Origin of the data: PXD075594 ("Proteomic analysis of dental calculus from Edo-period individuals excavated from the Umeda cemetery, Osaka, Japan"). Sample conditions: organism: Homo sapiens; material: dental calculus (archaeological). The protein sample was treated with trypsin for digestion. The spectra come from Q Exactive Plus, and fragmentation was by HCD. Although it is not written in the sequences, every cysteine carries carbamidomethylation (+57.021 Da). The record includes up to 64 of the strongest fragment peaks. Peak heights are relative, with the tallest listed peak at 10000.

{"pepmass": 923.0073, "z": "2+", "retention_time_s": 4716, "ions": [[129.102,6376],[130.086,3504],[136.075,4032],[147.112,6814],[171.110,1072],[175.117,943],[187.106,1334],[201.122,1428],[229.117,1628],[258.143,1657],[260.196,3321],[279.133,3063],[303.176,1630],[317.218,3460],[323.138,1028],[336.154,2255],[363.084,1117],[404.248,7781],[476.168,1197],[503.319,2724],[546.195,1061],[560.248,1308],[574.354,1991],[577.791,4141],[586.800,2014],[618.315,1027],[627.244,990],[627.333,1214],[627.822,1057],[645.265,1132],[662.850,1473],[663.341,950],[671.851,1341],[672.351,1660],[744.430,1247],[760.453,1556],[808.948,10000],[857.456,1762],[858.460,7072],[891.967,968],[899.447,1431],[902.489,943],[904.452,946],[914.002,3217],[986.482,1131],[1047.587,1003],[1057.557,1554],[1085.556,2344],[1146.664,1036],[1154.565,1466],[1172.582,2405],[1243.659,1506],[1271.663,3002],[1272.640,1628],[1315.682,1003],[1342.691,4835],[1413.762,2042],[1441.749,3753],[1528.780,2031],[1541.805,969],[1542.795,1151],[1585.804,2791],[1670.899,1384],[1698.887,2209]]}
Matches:
#1 IDENARVTSVSVAVSGLK | 99%
Modified residues: none; Monoisotopic mass: 1844.0003 Da; Error: -0.2 ppm; Explained intensity: 76%; Cleavages seen: 14 of 17; Measured neutral mass: 1844.000 Da; Stretches of unproven order: I1-D2, N4-R6
Labelled peaks: y1-H2O = 129.10 | y1-NH3 = 130.09 | y1 = 147.11 | internal VA = 171.11 | internal SV = 187.11 | a2 = 201.12 | b2 = 229.12 | internal SVA = 258.14 | y2 = 260.20 | y3 = 317.22 | y4 = 404.25 | y5 = 503.32 | y6 = 574.35 | b11-H2O^2 = 577.79 | b11^2 = 586.80 | b12-H2O^2 = 627.33 | b12-NH3^2 = 627.82 | b13-H2O^2 = 662.85 | b13-NH3^2 = 663.34 | b13^2 = 671.85 | b13^2 M+1 = 672.35 | y15^2 = 744.43 | y8 = 760.45 | y16^2 = 808.95 | y17-H2O^2 = 857.46 | b8 = 899.45 | prec-H2O^2 = 914.00 | b9 = 986.48 | y11 = 1047.59 | a10 = 1057.56 | b10 = 1085.56 | y12 = 1146.66 | b11-H2O = 1154.57 | b11 = 1172.58 | a12 = 1243.66 | b12 = 1271.66 | b13 = 1342.69 | a14 = 1413.76 | b14 = 1441.75 | b15 = 1528.78 | b16 = 1585.80 | a17 = 1670.90 | b17 = 1698.89